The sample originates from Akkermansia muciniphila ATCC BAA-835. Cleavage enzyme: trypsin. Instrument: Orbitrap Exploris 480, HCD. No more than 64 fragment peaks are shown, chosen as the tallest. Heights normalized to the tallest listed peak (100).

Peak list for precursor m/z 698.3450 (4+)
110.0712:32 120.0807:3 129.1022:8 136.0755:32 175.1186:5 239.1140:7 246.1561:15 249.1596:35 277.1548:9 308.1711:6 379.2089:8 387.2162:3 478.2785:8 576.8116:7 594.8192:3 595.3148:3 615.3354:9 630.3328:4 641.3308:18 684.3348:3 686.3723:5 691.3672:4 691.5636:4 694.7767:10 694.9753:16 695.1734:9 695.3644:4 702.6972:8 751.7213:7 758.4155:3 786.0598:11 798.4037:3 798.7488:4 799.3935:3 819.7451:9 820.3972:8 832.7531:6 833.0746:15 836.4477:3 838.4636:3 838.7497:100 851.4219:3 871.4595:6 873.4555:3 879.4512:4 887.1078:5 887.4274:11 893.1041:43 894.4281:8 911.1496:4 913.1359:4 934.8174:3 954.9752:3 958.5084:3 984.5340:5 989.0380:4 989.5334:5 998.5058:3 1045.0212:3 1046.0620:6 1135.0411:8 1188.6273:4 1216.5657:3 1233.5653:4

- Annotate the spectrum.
  m/z 175.1186: y1 +R
m/z 246.1561: y2 +A
m/z 387.2162: y6²⁺
m/z 576.8116: y9²⁺ +HLE
m/z 641.3308: y10²⁺ +E
m/z 702.6972: y17³⁺
m/z 751.7213: y18³⁺ +F
m/z 786.0598: y19³⁺ +C
m/z 819.7451: y20³⁺ +T
m/z 838.7497: y21³⁺ +G
m/z 893.1041: y22³⁺ +Y
m/z 277.1548: b2 +IY
m/z 1045.0212: y17-NH3²⁺
m/z 1135.0411: b19-H2O²⁺
m/z 249.1596: a2
m/z 110.0712: immonium H
m/z 120.0807: immonium F
m/z 136.0755: immonium Y

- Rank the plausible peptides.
  IYGTCFPNRTQLDEHLERLEEAR, probability 0.99
Likely interfering peptide: HTGLKTLTEIAGIRPSDSVNHAGFLNAAHVGFR, charge 5, m/z 698.17; its peaks: b2 239.1140, y3 379.2089, y4 478.2785, y5 615.3354, y6 686.3723, y8 871.4595, y11 1188.6273